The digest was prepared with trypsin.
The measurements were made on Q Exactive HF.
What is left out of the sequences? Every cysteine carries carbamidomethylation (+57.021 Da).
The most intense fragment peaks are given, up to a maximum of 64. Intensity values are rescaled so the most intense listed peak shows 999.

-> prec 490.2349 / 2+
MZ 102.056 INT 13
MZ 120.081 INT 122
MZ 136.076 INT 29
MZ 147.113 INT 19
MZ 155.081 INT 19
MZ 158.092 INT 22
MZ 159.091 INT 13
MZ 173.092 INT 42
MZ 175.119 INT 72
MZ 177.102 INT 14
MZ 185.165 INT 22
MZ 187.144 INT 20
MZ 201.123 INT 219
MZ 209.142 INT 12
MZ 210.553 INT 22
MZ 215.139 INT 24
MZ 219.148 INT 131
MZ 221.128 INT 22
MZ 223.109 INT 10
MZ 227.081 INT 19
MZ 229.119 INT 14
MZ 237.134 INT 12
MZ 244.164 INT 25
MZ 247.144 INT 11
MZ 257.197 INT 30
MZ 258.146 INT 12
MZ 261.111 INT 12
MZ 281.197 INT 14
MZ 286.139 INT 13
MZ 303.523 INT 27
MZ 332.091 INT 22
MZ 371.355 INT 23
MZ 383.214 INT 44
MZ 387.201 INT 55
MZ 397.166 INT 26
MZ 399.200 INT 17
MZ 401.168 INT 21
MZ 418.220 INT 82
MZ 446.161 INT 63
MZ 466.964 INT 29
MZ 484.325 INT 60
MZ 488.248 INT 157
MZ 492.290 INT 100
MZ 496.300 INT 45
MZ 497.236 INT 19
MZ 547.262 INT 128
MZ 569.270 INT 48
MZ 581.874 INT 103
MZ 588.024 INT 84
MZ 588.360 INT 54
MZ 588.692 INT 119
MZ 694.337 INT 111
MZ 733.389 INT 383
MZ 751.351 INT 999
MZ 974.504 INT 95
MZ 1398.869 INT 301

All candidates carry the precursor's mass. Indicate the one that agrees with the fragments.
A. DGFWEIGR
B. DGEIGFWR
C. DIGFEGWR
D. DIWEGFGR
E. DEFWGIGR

Option C, DIGFEGWR. Match counts for b and y ions: 1 for A, 1 for B, 7 for C, 3 for D and 1 for E.

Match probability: 99%
Peak labels:
- 102.06: immonium E
- 120.08: immonium F
- 158.09: y1-NH3
- 159.09: immonium W
- 175.12: y1
- 201.12: a2
- 229.12: b2
- 258.15: a3
- 286.14: b3
- 418.22: y3
- 547.26: y4
- 694.34: y5
- 751.35: y6